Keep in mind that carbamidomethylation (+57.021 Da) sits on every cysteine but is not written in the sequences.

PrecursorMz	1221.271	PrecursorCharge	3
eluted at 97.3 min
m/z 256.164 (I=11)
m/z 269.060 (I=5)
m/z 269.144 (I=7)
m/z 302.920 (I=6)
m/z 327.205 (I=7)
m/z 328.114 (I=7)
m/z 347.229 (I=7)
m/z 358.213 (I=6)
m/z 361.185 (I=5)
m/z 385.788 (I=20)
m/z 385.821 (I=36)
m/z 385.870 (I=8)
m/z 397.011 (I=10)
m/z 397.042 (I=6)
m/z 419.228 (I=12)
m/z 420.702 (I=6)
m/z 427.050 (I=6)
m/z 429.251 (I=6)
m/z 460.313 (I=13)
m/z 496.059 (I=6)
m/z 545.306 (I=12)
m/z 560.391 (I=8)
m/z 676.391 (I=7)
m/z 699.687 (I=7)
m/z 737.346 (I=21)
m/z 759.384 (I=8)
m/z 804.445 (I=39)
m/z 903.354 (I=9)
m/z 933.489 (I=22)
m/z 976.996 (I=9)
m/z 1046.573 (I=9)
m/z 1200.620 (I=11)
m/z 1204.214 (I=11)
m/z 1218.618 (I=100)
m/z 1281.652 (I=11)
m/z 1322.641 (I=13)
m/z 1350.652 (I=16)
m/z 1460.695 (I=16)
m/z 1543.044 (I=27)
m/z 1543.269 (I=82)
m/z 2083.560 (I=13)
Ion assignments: {"y12": 1218.618, "y8": 804.445, "y9": 933.489, "y14-NH3": 1460.695, "y4": 460.313, "b6": 545.306, "b3": 256.164, "y12-H2O": 1200.620, "b13": 1281.652, "y10": 1046.573, "int(PALQWY)": 759.384, "y3": 347.229, "y6": 676.391, "int(PDD)": 328.114, "b4": 327.205}
Proposed peptide: AALAFAPDDPALQWYPAAMLAQMGDIEGASEILSK
Confidence in the match: 0.90
Bond coverage: 11 of 34
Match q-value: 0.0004
Protein match: TPR repeat-containing protein TP_0095 (FUT82_03915, A0A0B7GRR9)
Order taken from the database: A1-L3, F5-A6, P7-Q13, W14-M23, G24-D25, G28-A29, S30-E31, L33-K35

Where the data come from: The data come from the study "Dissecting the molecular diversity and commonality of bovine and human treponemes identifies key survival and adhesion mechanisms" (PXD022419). The sample: organism: Treponema phagedenis; material: cell pellet. Proteins were digested with trypsin. Recorded on Q Exactive.